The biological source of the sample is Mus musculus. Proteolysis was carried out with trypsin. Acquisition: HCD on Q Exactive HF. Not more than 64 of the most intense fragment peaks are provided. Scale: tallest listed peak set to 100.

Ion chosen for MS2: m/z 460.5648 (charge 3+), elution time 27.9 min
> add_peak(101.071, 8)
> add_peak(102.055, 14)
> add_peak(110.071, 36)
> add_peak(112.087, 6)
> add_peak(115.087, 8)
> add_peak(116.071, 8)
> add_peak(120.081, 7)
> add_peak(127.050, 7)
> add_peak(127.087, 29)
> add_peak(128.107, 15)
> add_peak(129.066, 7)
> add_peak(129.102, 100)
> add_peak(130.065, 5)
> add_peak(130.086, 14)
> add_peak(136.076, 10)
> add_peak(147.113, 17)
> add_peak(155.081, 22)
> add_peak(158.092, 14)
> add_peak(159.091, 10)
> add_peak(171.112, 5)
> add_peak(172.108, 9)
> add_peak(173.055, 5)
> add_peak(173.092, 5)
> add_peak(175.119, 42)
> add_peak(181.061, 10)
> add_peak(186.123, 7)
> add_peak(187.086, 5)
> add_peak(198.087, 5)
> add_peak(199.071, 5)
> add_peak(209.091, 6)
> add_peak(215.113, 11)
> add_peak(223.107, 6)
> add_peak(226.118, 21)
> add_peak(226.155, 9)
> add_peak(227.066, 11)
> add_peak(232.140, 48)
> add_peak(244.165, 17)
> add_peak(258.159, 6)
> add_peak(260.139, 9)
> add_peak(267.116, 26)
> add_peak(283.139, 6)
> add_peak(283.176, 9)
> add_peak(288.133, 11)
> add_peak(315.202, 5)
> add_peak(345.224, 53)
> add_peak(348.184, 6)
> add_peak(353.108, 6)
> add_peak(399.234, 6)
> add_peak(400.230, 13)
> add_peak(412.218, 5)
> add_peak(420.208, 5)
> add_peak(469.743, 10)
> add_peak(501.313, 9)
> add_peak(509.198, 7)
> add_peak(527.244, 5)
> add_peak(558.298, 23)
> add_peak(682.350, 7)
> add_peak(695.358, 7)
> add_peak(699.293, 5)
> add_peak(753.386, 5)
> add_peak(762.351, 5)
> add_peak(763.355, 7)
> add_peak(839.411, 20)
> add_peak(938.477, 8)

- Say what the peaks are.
  101.071 Q immonium; 110.071 H immonium; 112.087 R-NH3 immonium; 127.087 a2; 155.081 b2; 158.092 y1-NH3; 159.091 W immonium; 175.119 y1; 348.184 y6++; 400.230 y3; 420.208 y8++; 469.743 y9++; 558.298 y5; 695.358 y6; 839.411 y8; 938.477 y9

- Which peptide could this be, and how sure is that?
  * GPTWVGSHGTPQR	confident, 99%

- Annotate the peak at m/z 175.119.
  m/z 175.119 is identified as y1, representing the last residue (R), charge 1+.

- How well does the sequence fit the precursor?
  The computed m/z is 460.5653; the error is therefore -1.2 ppm.

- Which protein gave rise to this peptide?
  Thyroid receptor-interacting protein 6 (Trip6, Q9Z1Y4), residues 65 to 77.